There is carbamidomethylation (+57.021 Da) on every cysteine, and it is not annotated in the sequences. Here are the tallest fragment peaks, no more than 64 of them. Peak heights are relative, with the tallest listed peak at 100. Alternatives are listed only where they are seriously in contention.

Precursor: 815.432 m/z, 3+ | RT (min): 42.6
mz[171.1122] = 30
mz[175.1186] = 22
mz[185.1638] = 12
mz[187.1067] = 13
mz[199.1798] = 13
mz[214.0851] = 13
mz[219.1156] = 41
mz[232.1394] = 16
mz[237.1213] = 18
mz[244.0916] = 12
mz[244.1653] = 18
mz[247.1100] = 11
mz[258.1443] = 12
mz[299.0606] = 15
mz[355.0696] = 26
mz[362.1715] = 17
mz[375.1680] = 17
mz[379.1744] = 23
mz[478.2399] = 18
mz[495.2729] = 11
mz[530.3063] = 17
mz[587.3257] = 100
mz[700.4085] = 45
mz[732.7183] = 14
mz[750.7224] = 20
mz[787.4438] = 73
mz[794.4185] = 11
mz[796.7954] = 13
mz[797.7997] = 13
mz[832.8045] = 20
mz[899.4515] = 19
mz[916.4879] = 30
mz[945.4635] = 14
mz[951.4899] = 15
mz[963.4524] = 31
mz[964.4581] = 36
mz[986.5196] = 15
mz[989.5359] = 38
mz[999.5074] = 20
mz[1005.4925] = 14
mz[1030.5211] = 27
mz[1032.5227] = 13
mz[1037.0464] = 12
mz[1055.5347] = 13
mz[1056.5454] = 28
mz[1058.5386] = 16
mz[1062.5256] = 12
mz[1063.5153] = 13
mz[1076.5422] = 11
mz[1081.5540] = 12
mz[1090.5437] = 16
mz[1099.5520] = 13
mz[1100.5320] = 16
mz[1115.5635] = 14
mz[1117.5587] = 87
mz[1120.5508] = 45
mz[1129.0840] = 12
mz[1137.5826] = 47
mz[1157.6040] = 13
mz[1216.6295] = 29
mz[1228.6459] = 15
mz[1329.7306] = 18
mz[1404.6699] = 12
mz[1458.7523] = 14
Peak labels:
y1 +R: 175.1186
y2 +G: 232.1394
y5 +ANI: 530.3063
y6 +G: 587.3257
y7 +L: 700.4085
y8 +S: 787.4438
y9 +E: 916.4879
y10 +N: 1030.5211
y11 +S: 1117.5587
y12 +V: 1216.6295
y13 +L: 1329.7306
y14 +E: 1458.7523
y20++: 1037.0464
y23++ +GGS: 1137.5826
b2 +GI: 171.1122
b11: 986.5196
b12 +E: 1115.5635
b13 +L: 1228.6459
y9-NH3: 899.4515
y11-H2O: 1099.5520
y11-NH3: 1100.5320
y23-NH3++: 1129.0840
VS internal: 187.1067
NE internal: 244.0916
KE internal: 258.1443
Rank 1: GIGGSTANSIKELVSNESLGANIGR
Estimated confidence: 0.99
Alternative assignments: none in contention
Modified residues: none
Chemical formula: C101H174N32O38
Monoisotopic mass: 2443.2667 Da
Explained intensity: 50%
Bond coverage: 14 of 24
Neutral mass: 2443.274 Da
Order not shown by the fragments: G1-I2, G3-S5, T6-K11, A21-I23

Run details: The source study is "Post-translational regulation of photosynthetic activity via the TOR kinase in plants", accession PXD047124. Sample source (organism): Nicotiana benthamiana. Sample conditions: material: leaf; treatment: AZD-8055 (TOR inhibitor); dose: 10 µM. The protein sample was treated with trypsin for digestion. Peptides were fragmented with HCD and the spectra were recorded on Q Exactive.